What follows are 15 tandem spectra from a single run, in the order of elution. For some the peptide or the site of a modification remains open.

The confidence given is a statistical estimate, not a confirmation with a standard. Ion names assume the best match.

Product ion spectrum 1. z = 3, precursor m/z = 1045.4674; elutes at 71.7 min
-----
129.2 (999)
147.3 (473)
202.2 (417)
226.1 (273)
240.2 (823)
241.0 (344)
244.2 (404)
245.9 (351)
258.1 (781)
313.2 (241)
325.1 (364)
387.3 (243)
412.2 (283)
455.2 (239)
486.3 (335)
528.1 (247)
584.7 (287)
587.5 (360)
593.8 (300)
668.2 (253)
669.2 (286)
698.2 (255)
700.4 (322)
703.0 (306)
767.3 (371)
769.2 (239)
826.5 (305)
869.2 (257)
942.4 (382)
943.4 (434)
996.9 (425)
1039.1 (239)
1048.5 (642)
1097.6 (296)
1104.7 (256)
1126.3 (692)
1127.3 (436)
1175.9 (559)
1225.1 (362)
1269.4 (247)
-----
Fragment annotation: y_1 at 147.3, y_2 at 245.9, y_9 at 1048.5, y_18(3+) at 698.2, b_2 at 258.1, y_1-H2O at 129.2, b_6-H2O at 668.2, b_6-NH3 at 669.2, prec-H2O(3+) at 1039.1
Best candidate: EQISNNVGVTTNSTS[Phospho]NEETSRSQDDNVK picked at isotope +1
Assignment confidence: 0.15
Other possibilities: EQISNNVGVTTNS[Phospho]TSNEETSRSQDDNVK picked at isotope +1 [0.10]; EQISNNVGVTTNST[Phospho]SNEETSRSQDDNVK picked at isotope +1 [0.10]; EQISNNVGVTTNSTSNEET[Phospho]SRSQDDNVK picked at isotope +1 [0.10]
Too few site-determining ions to place the modification firmly.

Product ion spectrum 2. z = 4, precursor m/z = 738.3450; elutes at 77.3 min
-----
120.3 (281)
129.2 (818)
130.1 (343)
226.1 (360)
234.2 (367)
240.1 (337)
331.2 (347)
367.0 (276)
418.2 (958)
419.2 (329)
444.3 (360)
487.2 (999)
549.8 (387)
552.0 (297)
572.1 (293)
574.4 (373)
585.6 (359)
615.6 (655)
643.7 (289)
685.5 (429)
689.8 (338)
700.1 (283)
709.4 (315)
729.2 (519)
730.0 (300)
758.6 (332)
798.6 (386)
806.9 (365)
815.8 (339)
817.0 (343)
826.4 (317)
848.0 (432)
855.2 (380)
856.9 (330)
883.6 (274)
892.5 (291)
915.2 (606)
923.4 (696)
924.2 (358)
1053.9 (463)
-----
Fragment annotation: y_2 at 234.2, y_4 at 418.2, y_7 at 826.4, y_12(2+) at 709.4, b_13(3+) at 549.8, y_22-H2O(3+) at 892.5, y_1-H2O or b_2(2+) at 129.2, imm. F at 120.3, y_4 isotope at 419.2
Best candidate: QQQQHQQLHNDFNTDFNLKS[Phospho]PSSK picked at isotope +1
Assignment confidence: 0.85
Theoretical neutral mass: 2948.3203 Da; From protein: PHO85 cyclin-8 (PCL8, Q08966); Location: 86-109

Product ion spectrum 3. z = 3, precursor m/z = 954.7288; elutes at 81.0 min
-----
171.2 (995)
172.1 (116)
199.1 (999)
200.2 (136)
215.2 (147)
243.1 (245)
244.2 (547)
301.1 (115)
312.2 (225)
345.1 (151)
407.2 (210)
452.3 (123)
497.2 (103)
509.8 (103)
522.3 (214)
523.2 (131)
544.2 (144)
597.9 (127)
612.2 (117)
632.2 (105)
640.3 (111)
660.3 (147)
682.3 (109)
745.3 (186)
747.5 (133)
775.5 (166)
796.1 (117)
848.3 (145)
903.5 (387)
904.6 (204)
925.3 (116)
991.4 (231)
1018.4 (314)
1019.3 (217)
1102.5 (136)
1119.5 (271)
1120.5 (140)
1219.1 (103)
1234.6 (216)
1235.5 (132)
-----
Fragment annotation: y_2 at 244.2, y_3 at 407.2, y_4 at 544.2, y_6 at 745.3, y_8 at 903.5, y_8(2+) at 452.3, y_9 at 1018.4, y_9(2+) at 509.8, b_2 at 199.1, b_3 at 312.2, a_2 at 171.2, y_8 isotope at 904.6, y_9 isotope at 1019.3
Best candidate: VVIESNNSDDESMQDT[Phospho]N[Deamidated]GTSNHYPK
Assignment confidence: 0.85
Theoretical neutral mass: 2861.1335 Da; From protein: Tyrosine-protein phosphatase CDC14 (CDC14, Q00684); Location: 460-484

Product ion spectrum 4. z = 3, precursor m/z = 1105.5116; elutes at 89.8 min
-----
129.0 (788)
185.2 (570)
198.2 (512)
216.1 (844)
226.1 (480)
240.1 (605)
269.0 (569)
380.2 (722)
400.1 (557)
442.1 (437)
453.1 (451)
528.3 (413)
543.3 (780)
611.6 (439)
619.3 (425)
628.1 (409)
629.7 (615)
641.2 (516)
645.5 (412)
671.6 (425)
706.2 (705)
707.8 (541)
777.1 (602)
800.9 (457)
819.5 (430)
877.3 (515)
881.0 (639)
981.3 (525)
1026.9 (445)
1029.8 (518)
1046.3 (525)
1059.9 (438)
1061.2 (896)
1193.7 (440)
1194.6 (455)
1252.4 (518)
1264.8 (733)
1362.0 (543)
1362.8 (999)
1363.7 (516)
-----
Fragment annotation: y_6 at 619.3, y_7 at 706.2, y_8 at 819.5, y_10 at 1046.3, y_11 at 1193.7, y_12 at 1264.8, y_17(2+) at 881.0, b_19(2+) at 1061.2, b_19(3+) at 707.8, y_1-H2O at 129.0
Best candidate: EAS[Phospho]QEDDNNNVEKPSSKPAFNLISNAGTEK picked at isotope +1
Assignment confidence: 0.60
Other possibilities: EASQEDDNNNVEKPSS[Phospho]KPAFNLISNAGTEK picked at isotope +1 [0.15]; EASQEDDNNNVEKPS[Phospho]SKPAFNLISNAGTEK picked at isotope +1 [0.15]
Too few site-determining ions to place the modification firmly.
From protein: Nucleoporin NUP2 (NUP2, P32499); Location: 397-426

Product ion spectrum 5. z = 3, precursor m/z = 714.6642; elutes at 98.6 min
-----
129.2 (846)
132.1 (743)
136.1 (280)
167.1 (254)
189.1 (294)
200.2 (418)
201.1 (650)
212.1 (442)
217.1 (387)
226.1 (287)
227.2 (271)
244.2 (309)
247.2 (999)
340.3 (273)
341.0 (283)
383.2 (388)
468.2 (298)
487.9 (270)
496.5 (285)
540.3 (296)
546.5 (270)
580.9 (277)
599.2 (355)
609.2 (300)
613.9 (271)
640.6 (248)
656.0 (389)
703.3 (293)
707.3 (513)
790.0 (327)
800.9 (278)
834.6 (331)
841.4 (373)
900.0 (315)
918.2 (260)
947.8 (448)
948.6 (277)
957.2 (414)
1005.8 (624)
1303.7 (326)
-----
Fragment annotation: y_1 at 132.1, y_2 at 247.2, y_7 at 834.6, b_2 at 200.2, b_6 at 707.3, b_13(2+) at 790.0, b_16(2+) at 947.8, b_17(2+) at 1005.8, b_4-H3PO4 at 383.2, b_6-H3PO4 at 609.2
Best candidate: AKNS[Phospho]PEPNEFLRDQSTDI picked at isotope +1
Assignment confidence: 0.98
Theoretical neutral mass: 2139.9474 Da; From protein: AP-3 complex subunit delta (APL5, Q08951); Location: 915-932

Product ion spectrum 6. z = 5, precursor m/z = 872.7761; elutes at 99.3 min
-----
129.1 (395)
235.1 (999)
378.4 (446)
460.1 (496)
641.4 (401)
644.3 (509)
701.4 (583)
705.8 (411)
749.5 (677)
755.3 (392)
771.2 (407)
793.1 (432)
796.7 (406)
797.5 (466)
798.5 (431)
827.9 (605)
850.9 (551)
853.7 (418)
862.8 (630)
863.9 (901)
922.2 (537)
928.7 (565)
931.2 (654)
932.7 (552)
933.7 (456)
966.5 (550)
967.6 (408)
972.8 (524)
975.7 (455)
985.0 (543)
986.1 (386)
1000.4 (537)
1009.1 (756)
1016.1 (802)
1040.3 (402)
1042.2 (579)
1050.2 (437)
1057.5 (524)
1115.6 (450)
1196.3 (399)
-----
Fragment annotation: y_5 at 641.4, y_6 at 755.3, y_18(2+) at 985.0, b_8 at 1042.2, b_19(2+) at 1196.3, y_1-H2O at 129.1, b_4-H3PO4 at 460.1, b_6-H3PO4 at 701.4, b_15-H3PO4(2+) at 931.2, a_2 at 235.1, b_16-H3PO4(2+) or y_26(3+) at 966.5
Best candidate: DFQS[Phospho]LKDQYEQDHEDATMENLSLNDRDGGGDNHEEVK picked at isotope +1
Assignment confidence: 0.50
Other possibilities: DFQSLKDQY[Phospho]EQDHEDATMENLSLNDRDGGGDNHEEVK picked at isotope +1 [0.15]
Too few site-determining ions to place the modification firmly.

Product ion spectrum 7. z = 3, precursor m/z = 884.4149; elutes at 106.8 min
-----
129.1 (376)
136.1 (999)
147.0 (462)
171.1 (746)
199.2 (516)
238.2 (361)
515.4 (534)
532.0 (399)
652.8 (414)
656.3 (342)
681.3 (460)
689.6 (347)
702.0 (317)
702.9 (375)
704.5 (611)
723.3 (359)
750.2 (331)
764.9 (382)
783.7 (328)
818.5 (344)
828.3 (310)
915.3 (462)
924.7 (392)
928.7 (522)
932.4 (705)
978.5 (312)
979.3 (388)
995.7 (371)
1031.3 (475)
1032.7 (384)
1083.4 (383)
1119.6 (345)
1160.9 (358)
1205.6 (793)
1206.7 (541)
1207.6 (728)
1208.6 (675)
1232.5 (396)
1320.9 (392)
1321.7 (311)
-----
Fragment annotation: y_1 at 147.0, b_2 at 199.2, b_10 at 1207.6, y_1-H2O at 129.1, y_9-H3PO4 at 932.4, a_2 at 171.1, imm. Y at 136.1, b_10 isotope at 1208.6
Best candidate: VVNEDRPSFYLNSVNDTGS[Phospho]LTDK picked at isotope +1
Assignment confidence: 0.50
Other possibilities: VVNEDRPSFYLNSVNDTGSLT[Phospho]DK picked at isotope +1 [0.25]; VVNEDRPSFYLNSVNDT[Phospho]GSLTDK picked at isotope +1 [0.10]
Too few site-determining ions to place the modification firmly.
From protein: Uncharacterized protein YDR239C (YDR239C, Q03780); Location: 416-438

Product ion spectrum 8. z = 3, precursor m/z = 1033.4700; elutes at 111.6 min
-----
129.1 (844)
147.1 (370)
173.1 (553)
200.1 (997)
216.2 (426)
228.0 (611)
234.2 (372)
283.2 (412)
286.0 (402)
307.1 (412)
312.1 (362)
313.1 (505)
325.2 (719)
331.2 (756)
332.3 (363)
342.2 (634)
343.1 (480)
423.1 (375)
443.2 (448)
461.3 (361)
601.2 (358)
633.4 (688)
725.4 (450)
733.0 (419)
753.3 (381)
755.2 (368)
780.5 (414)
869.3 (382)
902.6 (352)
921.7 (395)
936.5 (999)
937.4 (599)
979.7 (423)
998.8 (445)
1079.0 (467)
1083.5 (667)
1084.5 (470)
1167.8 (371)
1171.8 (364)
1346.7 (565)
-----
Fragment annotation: y_1 at 147.1, y_2 at 234.2, y_3 at 331.2, y_6 at 633.4, y_9 at 936.5, y_10 at 1083.5, b_2 at 173.1, y_1-H2O at 129.1, y_9 isotope at 937.4, y_10 isotope at 1084.5
Best candidate: ATST[Phospho]PGQGKQEPEDFVDFFSSESSKPSK picked at isotope +1
Assignment confidence: 0.60
Other possibilities: ATS[Phospho]TPGQGKQEPEDFVDFFSSESSKPSK picked at isotope +1 [0.20]
Too few site-determining ions to place the modification firmly.
From protein: Epsin-3 (ENT3, P47160); Location: 225-252

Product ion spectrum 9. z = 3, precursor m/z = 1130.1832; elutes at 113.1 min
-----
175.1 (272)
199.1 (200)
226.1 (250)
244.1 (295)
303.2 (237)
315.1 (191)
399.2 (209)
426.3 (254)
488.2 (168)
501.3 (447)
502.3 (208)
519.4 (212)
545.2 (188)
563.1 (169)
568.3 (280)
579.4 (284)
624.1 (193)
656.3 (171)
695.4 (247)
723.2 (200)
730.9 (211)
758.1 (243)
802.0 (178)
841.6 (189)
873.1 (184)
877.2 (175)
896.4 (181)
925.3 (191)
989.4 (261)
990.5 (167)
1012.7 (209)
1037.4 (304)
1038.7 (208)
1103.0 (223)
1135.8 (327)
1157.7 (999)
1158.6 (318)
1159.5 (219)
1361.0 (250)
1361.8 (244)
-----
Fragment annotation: y_1 at 175.1, y_2 at 303.2, y_4 at 501.3, y_10 at 1135.8, b_6 at 563.1, y_6-H2O at 695.4, b_6-H2O at 545.2, b_9-H2O at 896.4
Best candidate: FGASEASS[Phospho]PYGQSM[Oxidation]LDMTAPQPTSHIVPTQR picked at isotope +1
Assignment confidence: 0.20
Other possibilities: FGASEASSPYGQSM[Oxidation]LDMT[Phospho]APQPTSHIVPTQR picked at isotope +1 [0.20]; FGASEASSPYGQS[Phospho]M[Oxidation]LDMTAPQPTSHIVPTQR picked at isotope +1 [0.05]
Too few site-determining ions to place the modification firmly.

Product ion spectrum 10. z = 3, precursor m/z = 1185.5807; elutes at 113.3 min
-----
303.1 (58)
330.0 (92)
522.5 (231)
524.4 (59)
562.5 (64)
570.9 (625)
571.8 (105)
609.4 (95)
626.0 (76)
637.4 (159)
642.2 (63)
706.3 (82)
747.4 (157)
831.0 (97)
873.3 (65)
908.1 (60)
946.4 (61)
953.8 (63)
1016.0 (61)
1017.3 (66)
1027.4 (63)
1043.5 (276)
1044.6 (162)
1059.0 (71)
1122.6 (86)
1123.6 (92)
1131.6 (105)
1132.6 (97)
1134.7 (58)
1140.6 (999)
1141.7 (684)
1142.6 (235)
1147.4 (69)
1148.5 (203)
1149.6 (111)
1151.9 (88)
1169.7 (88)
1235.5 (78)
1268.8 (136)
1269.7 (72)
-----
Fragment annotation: y_2 at 303.1, y_6 at 747.4, y_8 at 946.4, y_9 at 1043.5, y_9(2+) at 522.5, y_10 at 1140.6, y_10(2+) at 570.9, b_3 at 330.0, y_10-H2O at 1122.6, y_10-NH3 at 1123.6, b_6-H3PO4 at 609.4, b_7-H3PO4 at 706.3, b_11-H3PO4 at 1148.5, b_20-H3PO4(2+) at 1059.0, b_21-H2O(2+) at 1134.7, y_9 isotope at 1044.6, y_10 isotope at 1141.7, b_11-H3PO4 isotope at 1149.6
Best candidate: NSQIS[Phospho]PPNSQIPINSQTLSQAQPPAQSQTQQR picked at isotope +1
Assignment confidence: 0.50
Other possibilities: NSQISPPNSQIPINSQTLS[Phospho]QAQPPAQSQTQQR picked at isotope +1 [0.15]; NSQISPPNSQIPINSQT[Phospho]LSQAQPPAQSQTQQR picked at isotope +1 [0.05]; NSQISPPNSQIPINS[Phospho]QTLSQAQPPAQSQTQQR picked at isotope +1 [0.05]
Too few site-determining ions to place the modification firmly.

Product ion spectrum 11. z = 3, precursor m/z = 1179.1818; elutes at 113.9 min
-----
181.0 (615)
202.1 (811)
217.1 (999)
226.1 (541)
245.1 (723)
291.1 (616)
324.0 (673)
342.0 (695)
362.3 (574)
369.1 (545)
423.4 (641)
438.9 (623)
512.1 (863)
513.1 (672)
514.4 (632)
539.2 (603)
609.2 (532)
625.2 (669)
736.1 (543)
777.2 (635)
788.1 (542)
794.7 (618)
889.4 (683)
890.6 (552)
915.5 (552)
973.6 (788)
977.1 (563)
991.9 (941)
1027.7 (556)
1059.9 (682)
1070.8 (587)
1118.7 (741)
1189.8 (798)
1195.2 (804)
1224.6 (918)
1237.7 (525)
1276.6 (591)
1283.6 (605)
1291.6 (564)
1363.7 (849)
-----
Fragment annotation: y_3 at 423.4, y_7 at 889.4, y_10 at 1118.7, y_11 at 1189.8, y_12 at 1276.6, y_13 at 1363.7, y_22(2+) at 1224.6, b_2 at 202.1, b_25(2+) at 1237.7
Best candidate: NSSASTIAAANVDS[Phospho]DDDETNLSSAGGDITHDIYK picked at isotope +1
Assignment confidence: 0.15
Other possibilities: NSSASTIAAANVDSDDDET[Phospho]NLSSAGGDITHDIYK picked at isotope +1 [0.10]; NSS[Phospho]ASTIAAANVDSDDDETNLSSAGGDITHDIYK picked at isotope +1 [0.10]
Too few site-determining ions to place the modification firmly.

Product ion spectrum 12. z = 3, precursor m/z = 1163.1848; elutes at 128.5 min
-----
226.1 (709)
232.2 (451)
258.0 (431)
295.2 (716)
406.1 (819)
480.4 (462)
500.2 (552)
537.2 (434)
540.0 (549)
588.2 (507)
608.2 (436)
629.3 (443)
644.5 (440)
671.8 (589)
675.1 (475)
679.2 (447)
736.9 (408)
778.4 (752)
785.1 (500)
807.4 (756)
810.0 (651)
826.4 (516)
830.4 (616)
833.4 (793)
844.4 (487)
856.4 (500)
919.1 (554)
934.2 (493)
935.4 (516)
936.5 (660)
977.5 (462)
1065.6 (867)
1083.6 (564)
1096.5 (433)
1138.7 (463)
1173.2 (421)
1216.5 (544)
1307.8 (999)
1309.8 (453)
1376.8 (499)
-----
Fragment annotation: y_2 at 232.2, y_4 at 480.4, y_5 at 608.2, y_6 at 679.2, y_7 at 807.4, y_8 at 935.4, y_11 at 1307.8, b_2 at 258.0, b_10-H3PO4 at 1216.5
Best candidate: QETWM[Oxidation]TS[Phospho]PKETQDLLQS[Phospho]PQFQQAQTFGR picked at isotope +1
Assignment confidence: 0.45
Other possibilities: QET[Phospho]WM[Oxidation]TSPKETQDLLQS[Phospho]PQFQQAQTFGR picked at isotope +1 [0.15]; QETWM[Oxidation]T[Phospho]SPKETQDLLQS[Phospho]PQFQQAQTFGR picked at isotope +1 [0.10]; QET[Phospho]WM[Oxidation]TS[Phospho]PKETQDLLQSPQFQQAQTFGR picked at isotope +1 [0.05]
Too few site-determining ions to place the modification firmly.

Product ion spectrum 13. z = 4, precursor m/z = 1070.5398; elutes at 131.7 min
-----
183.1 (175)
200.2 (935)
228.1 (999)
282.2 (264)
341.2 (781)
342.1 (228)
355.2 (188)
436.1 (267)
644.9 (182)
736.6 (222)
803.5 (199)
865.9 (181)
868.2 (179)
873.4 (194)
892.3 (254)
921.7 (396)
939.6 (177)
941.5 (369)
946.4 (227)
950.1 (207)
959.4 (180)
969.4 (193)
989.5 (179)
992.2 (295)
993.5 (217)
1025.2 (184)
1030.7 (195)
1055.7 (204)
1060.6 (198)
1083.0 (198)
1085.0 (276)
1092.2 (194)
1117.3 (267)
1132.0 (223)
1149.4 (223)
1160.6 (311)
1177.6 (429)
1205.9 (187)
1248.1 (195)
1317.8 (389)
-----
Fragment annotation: y_4 at 436.1, y_7 at 736.6, y_10 at 993.5, y_12 at 1177.6, y_21(2+) at 1092.2, b_2 at 228.1, b_3 at 341.2, b_10 at 1055.7, y_12-NH3 at 1160.6, y_21-H2O(2+) at 1083.0, b_23-H3PO4(2+) at 1205.9, b_27-H3PO4(3+) at 946.4, a_2 at 200.2, y_9 or b_17-H3PO4(2+) at 892.3, y_14-H3PO4 or b_12-H2O at 1317.8
Best candidate: NLIIDNTGLTIS[Phospho]PPHTLSKPSIDQNIAS[Phospho]PSTGVSNVTSTK picked at isotope +1
Assignment confidence: 0.40
Other possibilities: NLIIDNTGLTISPPHTLSKPS[Phospho]IDQNIAS[Phospho]PSTGVSNVTSTK picked at isotope +1 [0.15]; NLIIDNTGLTISPPHTLS[Phospho]KPSIDQNIAS[Phospho]PSTGVSNVTSTK picked at isotope +1 [0.05]; NLIIDNTGLTISPPHT[Phospho]LSKPSIDQNIAS[Phospho]PSTGVSNVTSTK picked at isotope +1 [0.05]
Too few site-determining ions to place the modification firmly.

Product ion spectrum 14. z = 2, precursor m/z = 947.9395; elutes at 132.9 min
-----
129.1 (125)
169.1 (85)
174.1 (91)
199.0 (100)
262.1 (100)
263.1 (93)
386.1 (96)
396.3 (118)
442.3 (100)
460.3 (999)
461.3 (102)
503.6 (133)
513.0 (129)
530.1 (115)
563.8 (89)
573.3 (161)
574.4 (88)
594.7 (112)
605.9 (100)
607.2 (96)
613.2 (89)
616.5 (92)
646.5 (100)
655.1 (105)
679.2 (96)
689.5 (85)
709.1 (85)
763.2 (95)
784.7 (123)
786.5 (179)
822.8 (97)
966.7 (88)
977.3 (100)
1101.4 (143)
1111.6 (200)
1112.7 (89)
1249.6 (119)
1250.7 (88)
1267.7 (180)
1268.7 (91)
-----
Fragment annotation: y_2 at 262.1, y_4 at 460.3, y_5 at 573.3, y_7 at 786.5, y_10 at 1111.6, y_12-H2O at 1267.7, b_6-H2O at 679.2, b_9-NH3 at 977.3, y_4-H2O or y_8-H2O(2+) at 442.3, y_4 isotope at 461.3, y_10 isotope at 1112.7, y_12-H2O isotope at 1268.7
Best candidate: N[Deamidated]S[Phospho]NNVSSPLDNVIPTSR
Assignment confidence: 0.30
Other possibilities: NS[Phospho]N[Deamidated]NVSSPLDNVIPTSR [0.25]; NS[Phospho]NN[Deamidated]VSSPLDNVIPTSR [0.20]

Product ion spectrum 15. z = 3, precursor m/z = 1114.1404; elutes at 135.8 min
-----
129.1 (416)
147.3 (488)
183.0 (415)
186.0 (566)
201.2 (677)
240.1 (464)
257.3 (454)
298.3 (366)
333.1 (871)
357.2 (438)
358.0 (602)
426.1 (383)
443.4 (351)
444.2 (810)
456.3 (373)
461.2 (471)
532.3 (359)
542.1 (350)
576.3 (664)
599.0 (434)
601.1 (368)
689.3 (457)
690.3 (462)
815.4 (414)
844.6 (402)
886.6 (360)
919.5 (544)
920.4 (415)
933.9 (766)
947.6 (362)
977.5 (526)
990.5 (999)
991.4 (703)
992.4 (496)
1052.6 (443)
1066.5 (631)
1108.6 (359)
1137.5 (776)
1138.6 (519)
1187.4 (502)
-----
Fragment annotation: y_1 at 147.3, y_3 at 333.1, y_4 at 461.2, y_5 at 576.3, y_6 at 689.3, y_8 at 919.5, y_9 at 990.5, y_10 at 1137.5, y_1-H2O at 129.1, a_2 at 201.2, y_9 isotope at 991.4, y_10 isotope at 1138.6
Best candidate: EVSNSTVDADNGAS[Phospho]DFEAGQQFATELDQGEK picked at isotope +1
Assignment confidence: 0.55
Other possibilities: EVS[Phospho]NSTVDADNGASDFEAGQQFATELDQGEK picked at isotope +1 [0.10]; EVSNS[Phospho]TVDADNGASDFEAGQQFATELDQGEK picked at isotope +1 [0.05]; EVSNST[Phospho]VDADNGASDFEAGQQFATELDQGEK picked at isotope +1 [0.05]
Too few site-determining ions to place the modification firmly.

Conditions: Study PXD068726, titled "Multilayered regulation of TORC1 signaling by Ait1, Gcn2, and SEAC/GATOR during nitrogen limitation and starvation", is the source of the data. This one is from Saccharomyces cerevisiae. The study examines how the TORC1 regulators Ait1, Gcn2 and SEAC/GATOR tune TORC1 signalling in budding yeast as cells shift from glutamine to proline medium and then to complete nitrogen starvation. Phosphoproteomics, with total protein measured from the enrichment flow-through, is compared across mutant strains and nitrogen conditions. The digest was prepared with trypsin. Instrument used: Orbitrap Fusion Lumos. Low-resolution MS/MS; allow 0.5 m/z on fragment masses.